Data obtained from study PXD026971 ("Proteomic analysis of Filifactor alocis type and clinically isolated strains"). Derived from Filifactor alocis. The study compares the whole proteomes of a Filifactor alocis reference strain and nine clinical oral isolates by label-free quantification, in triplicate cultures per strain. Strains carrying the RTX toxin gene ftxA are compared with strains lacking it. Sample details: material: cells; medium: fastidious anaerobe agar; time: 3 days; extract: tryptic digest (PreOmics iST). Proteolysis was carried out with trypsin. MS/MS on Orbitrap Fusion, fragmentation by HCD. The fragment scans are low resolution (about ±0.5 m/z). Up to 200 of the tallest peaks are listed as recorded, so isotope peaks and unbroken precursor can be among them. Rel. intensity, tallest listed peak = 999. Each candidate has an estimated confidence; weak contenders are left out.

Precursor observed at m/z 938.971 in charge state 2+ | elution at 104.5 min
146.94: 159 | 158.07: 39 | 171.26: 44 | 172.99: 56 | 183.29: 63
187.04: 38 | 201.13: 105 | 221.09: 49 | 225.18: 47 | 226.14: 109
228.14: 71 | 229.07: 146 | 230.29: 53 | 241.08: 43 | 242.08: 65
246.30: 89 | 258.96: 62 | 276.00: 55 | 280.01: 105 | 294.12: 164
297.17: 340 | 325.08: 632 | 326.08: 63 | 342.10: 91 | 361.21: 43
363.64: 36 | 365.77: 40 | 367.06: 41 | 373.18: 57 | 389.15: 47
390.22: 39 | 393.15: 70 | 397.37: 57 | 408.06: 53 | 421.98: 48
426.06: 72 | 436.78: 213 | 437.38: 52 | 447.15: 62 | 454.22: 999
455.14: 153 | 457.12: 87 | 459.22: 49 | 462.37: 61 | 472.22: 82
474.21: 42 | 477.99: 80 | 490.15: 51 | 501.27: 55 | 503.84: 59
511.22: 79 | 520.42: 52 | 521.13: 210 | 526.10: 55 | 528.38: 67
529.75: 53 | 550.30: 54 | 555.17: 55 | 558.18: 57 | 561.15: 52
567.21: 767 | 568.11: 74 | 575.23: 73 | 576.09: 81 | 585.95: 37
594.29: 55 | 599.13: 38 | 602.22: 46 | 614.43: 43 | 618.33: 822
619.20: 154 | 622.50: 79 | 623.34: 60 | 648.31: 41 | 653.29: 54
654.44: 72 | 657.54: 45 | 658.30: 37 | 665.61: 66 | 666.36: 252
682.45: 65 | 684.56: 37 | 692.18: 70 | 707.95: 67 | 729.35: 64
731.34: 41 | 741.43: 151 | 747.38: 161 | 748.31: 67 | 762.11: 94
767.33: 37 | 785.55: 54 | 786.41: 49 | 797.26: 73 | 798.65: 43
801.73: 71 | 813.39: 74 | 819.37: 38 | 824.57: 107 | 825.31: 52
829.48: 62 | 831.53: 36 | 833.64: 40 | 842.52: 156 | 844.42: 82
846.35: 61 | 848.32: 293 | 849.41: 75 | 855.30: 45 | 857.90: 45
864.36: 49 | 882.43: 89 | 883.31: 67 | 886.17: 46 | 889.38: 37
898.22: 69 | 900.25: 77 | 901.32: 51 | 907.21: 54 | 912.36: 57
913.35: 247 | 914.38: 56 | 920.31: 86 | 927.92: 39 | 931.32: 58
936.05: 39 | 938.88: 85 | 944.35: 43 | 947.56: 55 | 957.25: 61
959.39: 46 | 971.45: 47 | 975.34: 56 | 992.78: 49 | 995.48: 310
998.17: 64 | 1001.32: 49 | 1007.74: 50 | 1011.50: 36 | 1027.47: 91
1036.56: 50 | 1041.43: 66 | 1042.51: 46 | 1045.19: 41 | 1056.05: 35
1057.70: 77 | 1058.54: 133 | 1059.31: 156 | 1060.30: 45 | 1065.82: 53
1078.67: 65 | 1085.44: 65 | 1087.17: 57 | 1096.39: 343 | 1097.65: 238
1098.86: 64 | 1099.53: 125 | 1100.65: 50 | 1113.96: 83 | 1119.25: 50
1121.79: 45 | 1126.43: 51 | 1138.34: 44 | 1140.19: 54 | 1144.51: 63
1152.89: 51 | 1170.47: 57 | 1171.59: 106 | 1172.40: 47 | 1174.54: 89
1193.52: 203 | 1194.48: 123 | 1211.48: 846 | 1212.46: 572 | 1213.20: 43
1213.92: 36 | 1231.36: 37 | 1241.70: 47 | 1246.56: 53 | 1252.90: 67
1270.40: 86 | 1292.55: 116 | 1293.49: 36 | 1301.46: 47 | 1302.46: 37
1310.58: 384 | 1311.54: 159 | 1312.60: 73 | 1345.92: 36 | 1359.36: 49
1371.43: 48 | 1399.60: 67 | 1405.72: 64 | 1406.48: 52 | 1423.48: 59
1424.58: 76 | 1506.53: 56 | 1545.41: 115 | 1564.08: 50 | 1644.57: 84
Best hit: (pyro)-QNVELVDTFTEPQVFK
Confidence in the match: 0.99
Modified residues: cyclisation to pyroglutamate on the N-terminus; Intensity explained: 45%; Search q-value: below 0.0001; Taxon: Filifactor alocis; Neutral mass: 1875.927 Da
Peaks accounted for:
y1	146.94
b2	226.14
y2	294.12
a3	297.17
b3	325.08
y3	393.15
b4	454.22
b4 13C	455.14
y4	521.13
b5	567.21
b5 13C	568.11
y5	618.33
y5 13C	619.20
b6-H2O	648.31
b6	666.36
y6-H2O	729.35
y6	747.38
y6 13C	748.31
y7	848.32
y7 13C	849.41
b8-H2O	864.36
b8	882.43
y8	995.48
b9-H2O	1011.50
y9	1096.39
y10-H2O	1193.52
y10	1211.48
y10 13C	1212.46
y11-H2O	1292.55
y11	1310.58
y11 13C	1311.54
y12-H2O	1405.72